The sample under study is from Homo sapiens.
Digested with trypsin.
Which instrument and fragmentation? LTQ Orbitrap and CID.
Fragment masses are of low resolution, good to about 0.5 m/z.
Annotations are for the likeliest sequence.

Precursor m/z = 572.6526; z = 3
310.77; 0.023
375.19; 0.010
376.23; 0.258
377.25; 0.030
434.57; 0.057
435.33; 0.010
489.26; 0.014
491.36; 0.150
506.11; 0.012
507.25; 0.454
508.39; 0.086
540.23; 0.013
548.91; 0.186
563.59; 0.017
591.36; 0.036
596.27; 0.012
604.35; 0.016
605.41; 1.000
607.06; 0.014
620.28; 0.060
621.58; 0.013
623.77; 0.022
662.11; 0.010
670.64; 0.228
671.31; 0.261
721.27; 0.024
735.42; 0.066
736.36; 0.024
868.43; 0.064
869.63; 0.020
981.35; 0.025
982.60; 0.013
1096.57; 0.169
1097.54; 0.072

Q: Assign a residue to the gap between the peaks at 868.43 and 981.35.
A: The observed gap, 112.92, agrees with the residue mass of leucine or isoleucine (L/I), 113.08.

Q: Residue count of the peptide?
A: Length: 10 residues.

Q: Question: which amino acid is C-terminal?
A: Lysine [K].

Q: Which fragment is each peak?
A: y1+ 376.23, y2+ 507.25, y3+ 620.28, y3++ 310.77, y4+ 735.42, b4+ 721.27, b5+ 868.43, b5++ 434.57, b6+ 981.35, b6++ 491.36, b7+ 1096.57, b7++ 548.91, b8++ 605.41, b9++ 671.31, y1+ isotope 377.25, y2+ isotope 508.39, y4+ isotope 736.36, b5+ isotope 869.63, b7+ isotope 1097.54

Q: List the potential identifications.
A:
1. [TMT6plex]-VYNDFLDIMK[TMT6plex] - firm

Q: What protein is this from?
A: Paired amphipathic helix protein Sin3a (SIN3A, Q96ST3), residues 143 to 152.